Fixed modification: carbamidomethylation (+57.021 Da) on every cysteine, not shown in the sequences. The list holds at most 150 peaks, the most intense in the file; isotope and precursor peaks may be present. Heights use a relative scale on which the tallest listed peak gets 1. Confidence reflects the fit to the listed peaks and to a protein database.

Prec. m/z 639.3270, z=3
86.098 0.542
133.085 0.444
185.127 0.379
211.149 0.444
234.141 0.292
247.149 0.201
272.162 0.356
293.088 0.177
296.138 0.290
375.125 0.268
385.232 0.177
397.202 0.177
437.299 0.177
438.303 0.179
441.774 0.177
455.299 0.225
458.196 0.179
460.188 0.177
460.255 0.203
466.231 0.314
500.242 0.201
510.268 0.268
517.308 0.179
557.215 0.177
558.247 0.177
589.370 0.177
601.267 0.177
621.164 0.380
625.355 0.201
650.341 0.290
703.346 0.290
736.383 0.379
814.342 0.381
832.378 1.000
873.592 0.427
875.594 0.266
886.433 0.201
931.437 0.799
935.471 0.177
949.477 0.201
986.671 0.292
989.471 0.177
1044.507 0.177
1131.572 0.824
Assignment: AIVDCIISIVEENPESK, probability 90%
Modifications: only the fixed ones
Theoretical neutral mass: 1914.9608 Da
Error: -0.9 ppm
Bonds covered: 6 of 16
Protein's organism: Homo sapiens
Residues the ladder does not order: A1-I2, V3-I7, E11-E15, S16-K17
Fragment matches: [(234.141, "y2"), (832.378, "y7"), (931.437, "y8"), (466.231, "y8²⁺"), (1044.507, "y9"), (1131.572, "y10"), (185.127, "b2"), (814.342, "y7-H2O"), (86.098, "imm L/I")]

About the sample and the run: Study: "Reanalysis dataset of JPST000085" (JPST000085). Origin (species): Homo sapiens. Sample details: strain: 585A1 induced pluripotent stem cell line; material: cells. Cleavage enzyme: trypsin. MS used: TripleTOF 5600.